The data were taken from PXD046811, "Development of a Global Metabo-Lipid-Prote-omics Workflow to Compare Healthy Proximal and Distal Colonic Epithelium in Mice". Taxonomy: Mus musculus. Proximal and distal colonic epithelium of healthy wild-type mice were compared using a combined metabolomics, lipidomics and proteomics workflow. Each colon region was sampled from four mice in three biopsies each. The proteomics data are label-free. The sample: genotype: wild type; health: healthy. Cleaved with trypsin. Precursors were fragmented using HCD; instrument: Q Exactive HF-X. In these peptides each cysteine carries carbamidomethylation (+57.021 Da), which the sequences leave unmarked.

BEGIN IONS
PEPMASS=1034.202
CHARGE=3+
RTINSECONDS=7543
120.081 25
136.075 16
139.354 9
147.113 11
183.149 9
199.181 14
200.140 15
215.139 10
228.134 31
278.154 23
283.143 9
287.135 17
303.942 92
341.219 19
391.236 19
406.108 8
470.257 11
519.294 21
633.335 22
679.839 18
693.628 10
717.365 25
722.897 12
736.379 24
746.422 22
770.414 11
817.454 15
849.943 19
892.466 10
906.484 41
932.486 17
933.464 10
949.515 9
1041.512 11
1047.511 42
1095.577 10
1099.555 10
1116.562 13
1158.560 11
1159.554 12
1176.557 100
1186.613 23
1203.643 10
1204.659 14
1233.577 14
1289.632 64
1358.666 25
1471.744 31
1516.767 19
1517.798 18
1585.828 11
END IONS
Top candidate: FYGVLHPSTIAN[Deamidated]GLINLIEDDALNGAIMK (more likely than not)
Neutral mass: 3099.584 Da
Matched peaks:
mz,ion
1176.557,y11
1289.632,y12
1047.511,y10
906.484,b17++
228.134,internal-IN
1471.744,b14
1358.666,b13
717.365,b6
120.081,imm. F
736.379,b14++
278.154,y2
1186.613,b11
633.335,y6
746.422,y7
519.294,y5
849.943,b16++
391.236,y3
341.219,internal-LIN
1516.767,y14
679.839,b13++
932.486,y9
136.075,imm. Y
200.140,internal-IN-CO
817.454,y8
1159.554,y11-H2O isotope
1158.560,y11-H2O
470.257,internal-NLIE
147.113,y1
215.139,internal-TI
283.143,a2